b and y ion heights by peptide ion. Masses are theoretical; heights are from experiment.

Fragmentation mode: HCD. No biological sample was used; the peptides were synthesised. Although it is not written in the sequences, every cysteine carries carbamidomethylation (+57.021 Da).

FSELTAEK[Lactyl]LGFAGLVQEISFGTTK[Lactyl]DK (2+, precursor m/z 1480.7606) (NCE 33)
147.113; 146 y1
235.108; 99 b2
262.140; 151 y2
364.150; 101 b3
462.256; 332 y3
477.234; 87 b4
563.304; 293 y4
649.319; 174 b6
664.351; 197 y5
721.373; 770 y6
778.362; 198 b7
868.441; 627 y7
955.473; 999 y8
978.478; 106 b8
1068.557; 318 y9
1148.583; 101 b10
1197.600; 231 y10
1325.658; 300 y11
1424.727; 275 y12
1594.832; 304 y14
1665.869; 277 y15
1812.938; 76 y16
1869.959; 336 y17
1983.043; 151 y18

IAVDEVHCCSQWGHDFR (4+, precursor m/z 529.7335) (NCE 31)
175.119; 969 y1
185.128; 735 b2
219.111; 108 y3++
273.130; 21 y6+++
287.640; 554 y4++
316.151; 229 y5++
322.187; 999 y2
398.170; 33 y9+++
437.214; 556 y3
497.200; 128 y11+++
516.736; 161 y8++
574.273; 145 y4
596.751; 34 y9++
611.579; 427 y14+++
631.295; 599 y5
644.602; 832 y15+++
647.938; 85 b16+++
668.281; 510 y16+++
676.767; 109 y10++
745.296; 97 y11++
794.830; 53 y12++
817.374; 361 y6
859.352; 80 y13++
916.865; 327 y14++
966.399; 42 y15++
1032.465; 163 y8
1352.526; 38 y10
1489.585; 33 y11

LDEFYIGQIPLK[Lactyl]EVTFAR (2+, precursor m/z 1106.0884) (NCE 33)
175.119; 148 y1
229.118; 110 b2
246.156; 29 y2
358.161; 119 b3
393.224; 33 y3
494.272; 57 y4
505.229; 86 b4
566.822; 13 y9++
593.341; 57 y5
668.293; 95 b5
722.383; 53 y6
781.377; 35 b6
838.398; 16 b7
922.499; 26 y7
966.457; 35 b8
1035.583; 18 y8
1132.636; 999 y9
1245.720; 203 y10
1289.678; 57 b11
1373.779; 94 y11
1430.800; 679 y12
1543.884; 231 y13
1706.948; 72 y14

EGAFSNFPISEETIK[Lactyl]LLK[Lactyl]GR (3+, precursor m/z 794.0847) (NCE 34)
175.119; 155 y1
187.071; 87 b2
232.140; 603 y2
258.108; 94 b3
329.716; 11 y5++
405.177; 24 b4
429.774; 69 y6++
432.257; 552 y3
486.316; 17 y7++
545.341; 668 y4
606.252; 48 b6
658.425; 728 y5
753.320; 128 b7
850.373; 18 b8
858.541; 999 y6
963.457; 51 b9
971.625; 263 y7
1072.672; 224 y8
1179.532; 32 b11
1201.715; 97 y9
1308.574; 24 b12
1330.758; 58 y10
1417.790; 234 y11
1522.706; 34 b14
1530.874; 27 y12
1627.927; 37 y13

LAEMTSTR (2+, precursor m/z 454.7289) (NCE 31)
175.119; 418 y1
185.128; 702 b2
232.627; 15 y4++
276.167; 83 y2
314.171; 195 b3
363.199; 151 y3
398.187; 63 y7++
464.246; 456 y4
595.287; 504 y5
633.291; 2 b6
724.329; 999 y6
795.367; 630 y7

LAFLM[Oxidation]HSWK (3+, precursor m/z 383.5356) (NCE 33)
147.113; 885 y1
185.128; 416 b2
279.145; 135 y4++
332.197; 148 b3
333.192; 375 y2
420.224; 999 y3
482.739; 106 y7++
557.283; 974 y4
704.318; 650 y5
817.403; 482 y6

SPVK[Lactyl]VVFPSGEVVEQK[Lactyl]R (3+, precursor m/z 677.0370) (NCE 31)
175.119; 619 y1
185.092; 245 b2
252.150; 35 y3++
284.160; 75 b3
366.206; 82 y5++
375.235; 190 y2
415.245; 79 b7++
415.740; 24 y6++
484.277; 218 b4
503.294; 426 y3
507.287; 25 b9++
583.345; 440 b5
600.319; 92 b11++
600.815; 68 y10++
632.336; 790 y4
682.413; 440 b6
731.405; 999 y5
829.482; 331 b7
830.473; 390 y6
926.535; 9 b8
959.516; 56 y7
1013.567; 37 b9
1016.537; 232 y8
1070.588; 92 b10
1103.569; 77 y9
1199.631; 109 b11
1200.622; 158 y10
1298.699; 38 b12

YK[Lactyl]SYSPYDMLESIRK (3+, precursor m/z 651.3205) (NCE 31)
147.113; 370 y1
364.187; 565 b2
373.232; 33 y6++
399.687; 82 b6++
451.219; 200 b3
496.266; 138 y8++
503.330; 487 y4
577.797; 91 y9++
614.282; 283 b4
626.324; 999 y10++
632.373; 796 y5
669.840; 332 y11++
701.314; 328 b5
725.316; 26 b11++
745.457; 366 y6
751.371; 37 y12++
794.887; 120 y13++
876.497; 260 y7
894.945; 210 y14++
961.430; 19 b7
991.524; 224 y8
1076.457; 179 b8
1154.587; 68 y9
1251.640; 339 y10
1338.672; 90 y11
1501.736; 26 y12

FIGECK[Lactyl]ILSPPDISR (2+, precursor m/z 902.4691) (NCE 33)
175.119; 209 y1
261.160; 150 b2
262.151; 77 y2
318.181; 80 b3
375.235; 225 y3
386.203; 74 y7++
447.224; 49 b4
490.262; 44 y4
587.315; 109 y5
684.367; 999 y6
771.400; 688 y7
884.484; 781 y8
920.455; 32 b7
997.568; 400 y9
1197.684; 176 y10
1543.778; 39 y13